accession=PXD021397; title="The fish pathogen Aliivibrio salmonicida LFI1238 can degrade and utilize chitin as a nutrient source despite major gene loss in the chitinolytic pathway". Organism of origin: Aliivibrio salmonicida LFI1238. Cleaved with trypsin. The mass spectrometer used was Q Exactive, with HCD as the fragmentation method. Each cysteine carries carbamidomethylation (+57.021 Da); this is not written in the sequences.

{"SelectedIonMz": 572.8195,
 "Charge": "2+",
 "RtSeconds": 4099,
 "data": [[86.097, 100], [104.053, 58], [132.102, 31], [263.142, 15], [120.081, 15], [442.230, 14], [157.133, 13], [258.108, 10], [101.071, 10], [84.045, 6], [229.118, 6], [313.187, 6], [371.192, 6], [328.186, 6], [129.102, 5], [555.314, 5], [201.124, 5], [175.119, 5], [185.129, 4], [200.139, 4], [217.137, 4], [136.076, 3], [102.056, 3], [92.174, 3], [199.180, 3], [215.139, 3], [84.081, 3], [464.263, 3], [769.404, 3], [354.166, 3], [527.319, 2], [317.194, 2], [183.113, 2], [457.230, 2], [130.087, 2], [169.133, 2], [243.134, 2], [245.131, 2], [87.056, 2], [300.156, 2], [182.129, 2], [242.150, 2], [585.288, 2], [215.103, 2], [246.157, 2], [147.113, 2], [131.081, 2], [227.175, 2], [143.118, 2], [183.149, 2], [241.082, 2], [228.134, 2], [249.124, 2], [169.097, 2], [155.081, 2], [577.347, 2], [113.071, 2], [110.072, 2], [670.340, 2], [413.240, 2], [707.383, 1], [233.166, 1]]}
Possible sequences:
- AIQEIVDLMI (almost certain, 99%)
Theoretical neutral mass: 1143.6209 Da
Mass error: +3.1 ppm
Explained intensity: 77%
Neutral mass: 1143.624 Da
Order not fixed by the main ion series: A1-I2, V6-D7
Peak identities: 86.10 imm L/I, 104.05 imm M, 132.10 y1, 263.14 y2, 442.23 b4, 157.13 a2, 258.11 int QE, 101.07 imm Q, 84.05 imm E-H2O, 229.12 int DL, 313.19 b3, 371.19 int IQE, 328.19 int IVD, 555.31 b5, 201.12 int DL-CO, 185.13 b2, 102.06 imm E, 215.14 int EI-CO, 769.40 b7, 527.32 a5, 457.23 int EIVD, 243.13 int EI, 245.13 y2-H2O, 242.15 int IQ, 215.10 int VD